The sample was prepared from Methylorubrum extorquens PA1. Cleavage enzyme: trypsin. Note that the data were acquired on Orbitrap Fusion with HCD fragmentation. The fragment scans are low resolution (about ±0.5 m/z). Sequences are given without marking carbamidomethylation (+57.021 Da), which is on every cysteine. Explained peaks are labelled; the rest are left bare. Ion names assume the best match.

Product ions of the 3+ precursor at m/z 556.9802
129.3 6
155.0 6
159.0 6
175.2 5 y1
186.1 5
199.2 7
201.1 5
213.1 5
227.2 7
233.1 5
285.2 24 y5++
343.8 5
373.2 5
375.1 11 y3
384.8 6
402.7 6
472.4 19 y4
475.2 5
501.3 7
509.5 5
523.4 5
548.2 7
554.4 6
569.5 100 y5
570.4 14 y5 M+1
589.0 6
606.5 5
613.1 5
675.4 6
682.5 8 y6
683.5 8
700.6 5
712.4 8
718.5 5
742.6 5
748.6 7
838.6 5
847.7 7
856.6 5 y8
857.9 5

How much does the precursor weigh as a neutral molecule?
1667.919 Da, which is the difference m/z − 1.00728 multiplied by 3.

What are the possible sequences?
{"TGGNVASILSSLPPTVR": "firm"}

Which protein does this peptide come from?
coproporphyrinogen oxidase (hemF, A0AAX3WGN5), residues 289 to 305; it is shared, with other genes numbering 1.

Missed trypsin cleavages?
It has none.

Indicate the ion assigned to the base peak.
Peak m/z 569.5 -> y5: the last 5 residues (PPTVR), charge 1+.

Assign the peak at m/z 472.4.
m/z 472.4 is due to y4, that is, the last 4 residues (PTVR), charge 1+.